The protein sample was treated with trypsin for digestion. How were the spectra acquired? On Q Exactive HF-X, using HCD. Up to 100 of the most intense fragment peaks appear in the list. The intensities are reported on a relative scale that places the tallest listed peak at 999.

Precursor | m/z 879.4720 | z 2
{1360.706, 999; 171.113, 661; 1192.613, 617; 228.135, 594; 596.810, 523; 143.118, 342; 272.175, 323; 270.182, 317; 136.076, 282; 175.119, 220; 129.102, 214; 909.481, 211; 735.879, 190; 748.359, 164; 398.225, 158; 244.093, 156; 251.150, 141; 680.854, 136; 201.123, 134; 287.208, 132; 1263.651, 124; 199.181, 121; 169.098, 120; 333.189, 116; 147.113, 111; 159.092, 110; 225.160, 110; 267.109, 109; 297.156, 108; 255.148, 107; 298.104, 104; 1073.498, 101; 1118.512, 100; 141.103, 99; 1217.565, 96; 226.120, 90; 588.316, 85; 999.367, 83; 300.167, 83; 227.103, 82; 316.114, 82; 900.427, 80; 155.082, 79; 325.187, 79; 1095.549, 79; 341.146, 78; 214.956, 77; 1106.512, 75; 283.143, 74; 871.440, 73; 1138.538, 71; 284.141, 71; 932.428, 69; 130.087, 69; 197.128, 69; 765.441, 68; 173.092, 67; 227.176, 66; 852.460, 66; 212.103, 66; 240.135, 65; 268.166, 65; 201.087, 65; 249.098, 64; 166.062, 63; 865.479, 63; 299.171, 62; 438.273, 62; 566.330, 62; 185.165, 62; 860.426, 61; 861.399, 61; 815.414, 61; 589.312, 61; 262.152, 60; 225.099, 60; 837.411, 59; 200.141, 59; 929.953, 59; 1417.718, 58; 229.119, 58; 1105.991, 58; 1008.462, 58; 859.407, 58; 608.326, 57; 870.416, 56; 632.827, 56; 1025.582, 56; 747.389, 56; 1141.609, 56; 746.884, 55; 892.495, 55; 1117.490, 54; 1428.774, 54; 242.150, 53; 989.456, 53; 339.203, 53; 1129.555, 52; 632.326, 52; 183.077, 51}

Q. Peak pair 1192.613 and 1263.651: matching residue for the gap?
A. The residue matching the gap of 71.038 is alanine (A), residue mass 71.037.

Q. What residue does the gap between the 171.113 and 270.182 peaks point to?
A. The interval measures 99.069 and matches valine (V), residue mass 99.068.

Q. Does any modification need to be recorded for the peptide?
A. None to report.

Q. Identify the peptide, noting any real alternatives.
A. AVVQPAPWGSGYLVASR, probability 99%

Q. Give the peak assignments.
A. 175.12 = y1 | 262.15 = y2 | 333.19 = y3 | 852.46 = y8 | 909.48 = y9 | 1192.61 = y11 | 596.81 = y11²⁺ | 1263.65 = y12 | 632.33 = y12²⁺ | 1360.71 = y13 | 680.85 = y13²⁺ | 171.11 = b2 | 270.18 = b3 | 566.33 = b6 | 735.88 = y14-H2O²⁺ | 143.12 = a2 | 141.10 = internal PA-CO | 169.10 = internal PA | 200.14 = internal VQ-CO | 226.12 = internal QP | 228.14 = internal VQ | 284.14 = internal PW | 297.16 = internal QPA | 325.19 = internal VQP | 136.08 = imm(Y) | 159.09 = imm(W) | 632.83 = y12²⁺ isotope